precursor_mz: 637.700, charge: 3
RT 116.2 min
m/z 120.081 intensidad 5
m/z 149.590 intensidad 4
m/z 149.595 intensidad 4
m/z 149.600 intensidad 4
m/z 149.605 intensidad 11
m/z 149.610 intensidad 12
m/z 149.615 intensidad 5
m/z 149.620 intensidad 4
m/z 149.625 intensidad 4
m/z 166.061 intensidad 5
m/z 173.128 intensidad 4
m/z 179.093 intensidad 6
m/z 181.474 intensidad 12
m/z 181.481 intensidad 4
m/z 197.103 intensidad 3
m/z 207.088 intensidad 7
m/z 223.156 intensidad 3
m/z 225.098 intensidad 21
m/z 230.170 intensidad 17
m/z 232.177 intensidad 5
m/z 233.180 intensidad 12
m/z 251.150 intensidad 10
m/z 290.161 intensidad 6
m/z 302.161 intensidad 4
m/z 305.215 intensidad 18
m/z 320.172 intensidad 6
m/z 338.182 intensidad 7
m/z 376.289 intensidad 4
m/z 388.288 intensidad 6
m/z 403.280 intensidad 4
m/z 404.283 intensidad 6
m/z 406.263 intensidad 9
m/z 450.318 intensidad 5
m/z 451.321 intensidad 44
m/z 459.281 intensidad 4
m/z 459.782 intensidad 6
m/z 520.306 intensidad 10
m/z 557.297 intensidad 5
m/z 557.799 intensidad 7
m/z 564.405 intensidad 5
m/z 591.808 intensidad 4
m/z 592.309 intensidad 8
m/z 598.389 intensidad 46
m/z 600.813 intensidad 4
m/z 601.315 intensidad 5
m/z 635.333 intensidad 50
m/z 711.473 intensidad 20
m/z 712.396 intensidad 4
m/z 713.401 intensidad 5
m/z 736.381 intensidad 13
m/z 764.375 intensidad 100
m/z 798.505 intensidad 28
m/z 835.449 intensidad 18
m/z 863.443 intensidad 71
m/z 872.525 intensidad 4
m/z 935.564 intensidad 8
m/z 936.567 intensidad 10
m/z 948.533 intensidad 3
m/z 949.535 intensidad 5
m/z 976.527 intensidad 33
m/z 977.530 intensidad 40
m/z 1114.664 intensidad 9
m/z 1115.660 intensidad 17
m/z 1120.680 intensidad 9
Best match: (tmtpro)-TNDEVIHSIFK(tmtpro) 0.99
Mods: a TMTpro tag on the N-terminus and a TMTpro tag on K11; Matched intensity: 72%; Cleavages seen: 10 of 10; Protein's organism: Mus musculus; Order taken from the database: none
Fragment ions: Imm-F 120.08 | int HS-CO 197.10 | int HS-H2O 207.09 | int IH-CO 223.16 | int HS 225.10 | int IH 251.15 | whole tag 305.22 | int IHS-H2O 320.17 | int IHS 338.18 | b1 406.26 | y1 451.32 | y5-H2O^2+ 459.28 | b2 520.31 | b7^2+ 557.30 | b8-H2O^2+ 591.81 | y2 598.39 | b8^2+ 600.81 | b8^2+ isotope 601.32 | b3 635.33 | y3 711.47 | a4 736.38 | b4 764.38 | y4 798.51 | a5 835.45 | b5 863.44 | y5 935.56 | a6 948.53 | b6 976.53 | b6 isotope 977.53

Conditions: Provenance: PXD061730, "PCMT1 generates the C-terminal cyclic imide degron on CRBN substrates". Species listed for the study: Homo sapiens and Mus musculus. Recorded for this sample: run type: fraction series; material: hippocampus; tmt channels: wild type and Crbn knockout mice (4 each); fraction: 14. Digestion was done with trypsin. Instrument and fragmentation method: Orbitrap Eclipse, HCD.